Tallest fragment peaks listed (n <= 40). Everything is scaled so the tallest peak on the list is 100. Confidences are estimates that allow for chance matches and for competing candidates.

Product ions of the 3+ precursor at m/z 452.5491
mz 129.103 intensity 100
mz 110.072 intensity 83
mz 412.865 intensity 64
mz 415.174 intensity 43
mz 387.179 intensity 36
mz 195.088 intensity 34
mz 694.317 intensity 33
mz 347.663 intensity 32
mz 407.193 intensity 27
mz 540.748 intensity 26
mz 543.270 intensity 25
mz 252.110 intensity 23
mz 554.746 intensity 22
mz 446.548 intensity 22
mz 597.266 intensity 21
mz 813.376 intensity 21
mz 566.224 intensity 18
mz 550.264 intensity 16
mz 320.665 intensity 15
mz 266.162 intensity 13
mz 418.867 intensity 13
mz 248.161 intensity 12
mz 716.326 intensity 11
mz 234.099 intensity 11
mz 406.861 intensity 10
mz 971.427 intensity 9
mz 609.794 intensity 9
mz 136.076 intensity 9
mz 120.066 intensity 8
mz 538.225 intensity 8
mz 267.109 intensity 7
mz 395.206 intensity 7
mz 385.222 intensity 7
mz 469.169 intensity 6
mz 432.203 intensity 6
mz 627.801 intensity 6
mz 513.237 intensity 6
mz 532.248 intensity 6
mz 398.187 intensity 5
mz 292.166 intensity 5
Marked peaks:
120.07,y1
248.16,y2
385.22,y3
716.33,y6
813.38,y7
407.19,y7²⁺
609.79,y11²⁺
195.09,b2
252.11,b3
415.17,b4
543.27,b5
320.67,b6²⁺
971.43,b9
554.75,b10²⁺
398.19,y7-H2O²⁺
234.10,b3-H2O
387.18,a4
446.55,parent-H2O³⁺
266.16,int(HK)
267.11,int(EH)
292.17,int(YK)
395.21,int(EHK)
469.17,int(SDEH)
566.22,int(PSDEH)
694.32,int(PSDEHK)
110.07,immonium H
136.08,immonium Y
Putative IDs: {"HGGYKPSDEHKT": "99%"}
PTMs: none; Elemental formula: C58H86N18O20; Precursor error: -0.8 ppm; Matched intensity: 62%; Cleavages seen: 9 of 11; Protein: Creatine kinase B-type (CKB, P12277); Protein positions: 97-108

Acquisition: Source species: Homo sapiens. Method used for fragmentation: HCD.